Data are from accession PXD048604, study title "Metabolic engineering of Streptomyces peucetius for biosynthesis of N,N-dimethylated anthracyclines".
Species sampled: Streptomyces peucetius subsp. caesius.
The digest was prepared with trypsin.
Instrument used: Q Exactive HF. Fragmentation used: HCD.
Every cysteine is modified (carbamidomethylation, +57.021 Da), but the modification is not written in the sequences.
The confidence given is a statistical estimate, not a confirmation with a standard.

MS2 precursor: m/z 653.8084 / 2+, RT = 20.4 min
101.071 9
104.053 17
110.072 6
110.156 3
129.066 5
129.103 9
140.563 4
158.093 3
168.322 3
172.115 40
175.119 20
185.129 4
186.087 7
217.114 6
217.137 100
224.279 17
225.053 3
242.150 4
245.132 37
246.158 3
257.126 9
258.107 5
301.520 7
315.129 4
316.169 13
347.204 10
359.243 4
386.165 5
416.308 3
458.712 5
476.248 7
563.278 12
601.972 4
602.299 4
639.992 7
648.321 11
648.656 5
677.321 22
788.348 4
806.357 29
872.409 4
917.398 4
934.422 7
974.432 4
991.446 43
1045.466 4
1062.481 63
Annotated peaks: 175.119 -> y1 | 246.158 -> y2 | 347.204 -> y3 | 476.248 -> y4 | 563.278 -> y5 | 677.321 -> y6 | 806.357 -> y7 | 934.422 -> y8 | 991.446 -> y9 | 1062.481 -> y10 | 245.132 -> b2 | 316.169 -> b3 | 158.093 -> y1-17 | 788.348 -> y7-18 | 917.398 -> y8-17 | 458.712 -> y8-18^2 | 217.137 -> a2 | 129.066 -> int. AG | 185.129 -> int. LA | 186.087 -> int. GQ | 242.150 -> int. LAG | 257.126 -> int. AGQ | 258.107 -> int. QE | 315.129 -> int. GQE | 386.165 -> int. AGQE | 101.071 -> imm Q | 104.053 -> imm M
Peptide: MLAGQENSETAR, 99%
Modifications: none | Calculated monoisotopic mass: 1305.5983 Da | Mass error: +3.0 ppm | Intensity explained: 75% | Measured neutral mass: 1305.602 Da | Order not fixed by the main ion series: M1-L2